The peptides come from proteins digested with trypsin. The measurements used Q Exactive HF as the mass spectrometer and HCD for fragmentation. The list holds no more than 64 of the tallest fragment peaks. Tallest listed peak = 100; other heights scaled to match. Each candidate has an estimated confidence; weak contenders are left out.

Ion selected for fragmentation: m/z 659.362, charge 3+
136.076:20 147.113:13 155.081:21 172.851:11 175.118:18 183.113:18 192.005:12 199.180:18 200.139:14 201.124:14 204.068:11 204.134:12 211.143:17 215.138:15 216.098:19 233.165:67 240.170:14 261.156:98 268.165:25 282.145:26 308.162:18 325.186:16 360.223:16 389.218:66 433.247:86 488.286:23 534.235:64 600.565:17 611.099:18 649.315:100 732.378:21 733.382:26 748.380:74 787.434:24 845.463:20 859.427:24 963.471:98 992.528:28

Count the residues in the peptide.
Residue count: 19.

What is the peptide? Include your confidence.
1. FIQVPTTLLSQVDSSVGGK (confident)

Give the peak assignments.
* 147.11 = y1
* 183.11 = LS-H2O internal
* 201.12 = LS internal
* 204.13 = y2
* 215.14 = TL internal
* 216.10 = SQ internal
* 233.17 = a2
* 261.16 = b2
* 325.19 = QVP internal
* 360.22 = y4
* 389.22 = b3
* 488.29 = b4
* 649.32 = y7
* 748.38 = y8
* 787.43 = b7
* 963.47 = y10

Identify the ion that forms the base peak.
What appears at m/z 649.315 is y7, namely the last 7 residues (DSSVGGK), charge 1+.

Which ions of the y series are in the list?
y1, y2, y4, y7, y8 and y10.

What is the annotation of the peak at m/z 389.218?
Peak m/z 389.218 -> b3: the first 3 residues (FIQ), charge 1+.

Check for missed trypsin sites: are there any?
Zero.